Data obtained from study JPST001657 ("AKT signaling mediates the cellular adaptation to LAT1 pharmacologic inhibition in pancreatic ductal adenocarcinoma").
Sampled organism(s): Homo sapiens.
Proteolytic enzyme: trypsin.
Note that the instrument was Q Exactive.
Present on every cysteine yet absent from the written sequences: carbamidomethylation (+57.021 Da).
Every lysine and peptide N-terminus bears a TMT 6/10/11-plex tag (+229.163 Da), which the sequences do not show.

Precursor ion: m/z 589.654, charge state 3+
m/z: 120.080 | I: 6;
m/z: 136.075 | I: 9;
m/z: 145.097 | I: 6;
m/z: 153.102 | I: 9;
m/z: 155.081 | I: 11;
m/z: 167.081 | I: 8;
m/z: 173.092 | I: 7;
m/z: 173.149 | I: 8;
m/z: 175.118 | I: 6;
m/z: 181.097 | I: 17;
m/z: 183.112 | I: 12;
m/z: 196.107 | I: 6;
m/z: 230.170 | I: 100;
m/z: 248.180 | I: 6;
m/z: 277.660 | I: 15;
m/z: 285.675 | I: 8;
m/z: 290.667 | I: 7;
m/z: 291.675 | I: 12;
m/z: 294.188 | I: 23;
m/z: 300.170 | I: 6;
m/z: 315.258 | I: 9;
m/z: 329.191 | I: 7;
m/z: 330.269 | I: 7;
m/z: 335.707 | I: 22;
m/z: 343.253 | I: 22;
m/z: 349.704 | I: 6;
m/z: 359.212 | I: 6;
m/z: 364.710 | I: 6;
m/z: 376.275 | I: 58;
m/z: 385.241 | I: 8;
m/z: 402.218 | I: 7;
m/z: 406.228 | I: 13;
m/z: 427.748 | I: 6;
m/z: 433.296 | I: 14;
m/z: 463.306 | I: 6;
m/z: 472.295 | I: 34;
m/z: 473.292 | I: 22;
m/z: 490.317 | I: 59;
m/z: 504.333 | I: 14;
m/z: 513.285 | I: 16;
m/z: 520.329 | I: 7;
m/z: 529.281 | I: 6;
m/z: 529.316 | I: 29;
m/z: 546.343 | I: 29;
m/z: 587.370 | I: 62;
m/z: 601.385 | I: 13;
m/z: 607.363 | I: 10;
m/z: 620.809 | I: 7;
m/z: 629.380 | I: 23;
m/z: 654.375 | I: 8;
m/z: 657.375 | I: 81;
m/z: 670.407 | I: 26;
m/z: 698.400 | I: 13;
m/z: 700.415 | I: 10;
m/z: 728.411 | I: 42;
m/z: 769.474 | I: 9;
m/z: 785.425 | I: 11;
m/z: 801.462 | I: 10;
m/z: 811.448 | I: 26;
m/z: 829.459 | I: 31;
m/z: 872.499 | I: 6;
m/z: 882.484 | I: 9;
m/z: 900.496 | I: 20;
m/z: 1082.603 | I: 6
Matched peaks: 376.275 y1; 490.317 y2; 587.370 y3; 294.188 y3^2+; 343.253 b1; 472.295 b2; 529.316 b3; 657.375 b4; 728.411 b5; 829.459 b6; 900.496 b7; 473.292 y2-NH3; 285.675 y3-NH3^2+; 670.407 y4-H3PO4; 335.707 y4-H3PO4^2+; 769.474 y5-H3PO4; 385.241 y5-H3PO4^2+; 811.448 b6-H2O; 882.484 b7-H2O; 1082.603 b9-H3PO4; 315.258 a1; 629.380 a4; 700.415 a5; 801.462 a6; 872.499 a7; 145.097 internal-AT-CO; 155.081 internal-AT-H2O; 173.092 internal-AT; 230.170 whole tag
Match: LEGQATAVT[Phospho]PNK
Confidence: near certain
PTMs: phosphorylation on T9
Elemental formula: C68[13C]8H130N17[15N]2O26P
Theoretical neutral mass: 1765.9381 Da
Cleavages seen: 10 of 11
From protein: Oxysterol-binding protein-related protein 11 (OSBPL11, Q9BXB4)
Protein positions: 19-30
Species: Homo sapiens